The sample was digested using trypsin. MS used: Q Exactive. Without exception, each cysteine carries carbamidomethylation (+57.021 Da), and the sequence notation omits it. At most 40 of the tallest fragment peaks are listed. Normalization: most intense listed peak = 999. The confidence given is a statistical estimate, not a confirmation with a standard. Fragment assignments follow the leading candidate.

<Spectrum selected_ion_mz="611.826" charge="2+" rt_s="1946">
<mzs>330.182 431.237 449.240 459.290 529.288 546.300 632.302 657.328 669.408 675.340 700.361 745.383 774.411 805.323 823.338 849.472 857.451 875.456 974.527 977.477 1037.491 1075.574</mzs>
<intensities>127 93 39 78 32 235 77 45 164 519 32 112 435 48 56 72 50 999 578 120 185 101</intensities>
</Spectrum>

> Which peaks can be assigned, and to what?
875.456 = y8, 974.527 = y9, 675.340 = y6, 774.411 = y7, 546.300 = y5, 330.182 = b3-H2O, 1075.574 = y10, 857.451 = y8-H2O, 657.328 = y6-H2O, 449.240 = b4, 529.288 = y10-H2O²⁺

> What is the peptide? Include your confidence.
FTVTVESGLNR
Conf.: firm, 99%

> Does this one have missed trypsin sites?
No.